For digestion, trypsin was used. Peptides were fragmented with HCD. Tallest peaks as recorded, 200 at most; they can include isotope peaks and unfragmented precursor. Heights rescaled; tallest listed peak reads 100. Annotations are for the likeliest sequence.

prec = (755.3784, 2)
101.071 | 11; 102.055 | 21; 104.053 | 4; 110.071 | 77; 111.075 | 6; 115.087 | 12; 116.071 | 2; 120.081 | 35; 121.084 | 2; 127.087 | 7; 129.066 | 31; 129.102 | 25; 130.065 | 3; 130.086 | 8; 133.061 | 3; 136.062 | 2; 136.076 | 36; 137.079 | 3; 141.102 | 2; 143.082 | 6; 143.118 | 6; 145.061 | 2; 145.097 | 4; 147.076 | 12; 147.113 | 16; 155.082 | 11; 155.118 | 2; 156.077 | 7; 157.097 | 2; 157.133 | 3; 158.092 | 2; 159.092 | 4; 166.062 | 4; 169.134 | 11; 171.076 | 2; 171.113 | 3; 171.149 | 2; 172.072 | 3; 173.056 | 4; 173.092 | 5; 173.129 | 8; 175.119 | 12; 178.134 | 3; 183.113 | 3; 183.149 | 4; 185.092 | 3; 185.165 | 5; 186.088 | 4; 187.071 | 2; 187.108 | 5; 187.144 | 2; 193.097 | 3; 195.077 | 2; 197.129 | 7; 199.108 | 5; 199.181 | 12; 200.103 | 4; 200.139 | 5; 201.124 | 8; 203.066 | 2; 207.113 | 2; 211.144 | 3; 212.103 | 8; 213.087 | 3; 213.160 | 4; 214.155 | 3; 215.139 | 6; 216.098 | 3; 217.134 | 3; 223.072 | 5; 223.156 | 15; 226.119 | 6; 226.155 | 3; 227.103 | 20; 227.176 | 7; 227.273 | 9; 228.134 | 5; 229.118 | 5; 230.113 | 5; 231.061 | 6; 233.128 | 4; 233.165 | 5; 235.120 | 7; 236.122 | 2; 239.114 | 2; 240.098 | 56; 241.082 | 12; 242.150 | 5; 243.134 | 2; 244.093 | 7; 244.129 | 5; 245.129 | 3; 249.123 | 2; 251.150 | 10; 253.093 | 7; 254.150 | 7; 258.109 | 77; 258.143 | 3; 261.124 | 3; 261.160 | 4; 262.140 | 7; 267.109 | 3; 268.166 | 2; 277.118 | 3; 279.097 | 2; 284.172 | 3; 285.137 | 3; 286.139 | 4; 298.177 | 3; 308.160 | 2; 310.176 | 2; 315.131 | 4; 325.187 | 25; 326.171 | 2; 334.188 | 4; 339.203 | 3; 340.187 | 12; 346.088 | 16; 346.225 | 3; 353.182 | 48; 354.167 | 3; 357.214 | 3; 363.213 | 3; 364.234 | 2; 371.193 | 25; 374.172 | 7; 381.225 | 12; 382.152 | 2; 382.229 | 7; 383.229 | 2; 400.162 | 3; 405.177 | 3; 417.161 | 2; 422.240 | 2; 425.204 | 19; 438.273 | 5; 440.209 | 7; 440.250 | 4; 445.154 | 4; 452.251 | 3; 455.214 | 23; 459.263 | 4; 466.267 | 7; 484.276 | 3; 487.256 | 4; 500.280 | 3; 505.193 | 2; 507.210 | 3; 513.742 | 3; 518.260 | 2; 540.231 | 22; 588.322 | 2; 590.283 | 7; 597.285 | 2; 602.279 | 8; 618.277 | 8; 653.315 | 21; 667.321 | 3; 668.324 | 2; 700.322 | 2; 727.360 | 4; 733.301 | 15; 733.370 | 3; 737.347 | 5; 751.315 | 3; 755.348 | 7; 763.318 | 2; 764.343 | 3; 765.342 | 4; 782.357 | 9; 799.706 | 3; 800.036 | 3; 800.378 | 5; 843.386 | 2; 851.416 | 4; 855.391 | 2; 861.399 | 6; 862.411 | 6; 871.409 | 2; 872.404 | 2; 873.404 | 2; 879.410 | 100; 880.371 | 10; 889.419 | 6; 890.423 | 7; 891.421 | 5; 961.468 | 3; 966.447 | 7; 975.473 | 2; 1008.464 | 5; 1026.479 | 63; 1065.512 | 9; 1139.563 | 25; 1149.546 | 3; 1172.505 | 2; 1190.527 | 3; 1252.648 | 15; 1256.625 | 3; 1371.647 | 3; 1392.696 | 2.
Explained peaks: y1 +K at 147.113, y2 +D at 262.140, y3 +Y at 425.204, y4 +D at 540.231, y5 +I at 653.315, y6 +E at 782.357, y7 +P at 879.410, y7++ at 440.209, y8 +F at 1026.479, y8++ at 513.742, y9 +I at 1139.563, y10 +I at 1252.648, b2 +EQ at 258.109, b3 +I at 371.193, b4 +I at 484.276, y1-H2O at 129.102, y1-NH3 at 130.086, y2-H2O at 244.129, y6-H2O at 764.343, y7-H2O at 861.399, y8-H2O at 1008.464, b2-H2O at 240.098, b2-NH3 at 241.082, b3-H2O at 353.182, b3-NH3 at 354.167, b4-H2O at 466.267, a1 at 102.055, a2 at 230.113, internal PE-CO at 199.108, internal II-CO at 199.181, internal ID-CO at 201.124, internal QI-CO at 214.155, internal EI-CO at 215.139, internal FP-CO at 217.134, internal PE at 227.103, internal II at 227.176, internal ID at 229.118, internal IF-CO at 233.165, internal QI at 242.150, internal EI at 243.134, internal FP at 245.129, internal IF at 261.160, internal DY at 279.097, internal PEI at 340.187, internal FPE at 374.172, internal PEID at 455.214, internal IFPE at 487.256, internal IDYD at 507.210, internal PEIDY at 618.277, internal PEIDYD at 733.301, Q immonium at 101.071, F immonium at 120.081, Y immonium at 136.076, F immonium iso1 at 121.084, Y immonium iso1 at 137.079
First choice: EQIIFPEIDYDK (0.99)
Mods: none
Chemical formula: C70H104N14O23
Monoisotopic mass: 1508.7399 Da
Error: +1.6 ppm
Bonds covered: 10 of 11
Observed mass: 1508.742 Da
Order not shown by the fragments: E1-Q2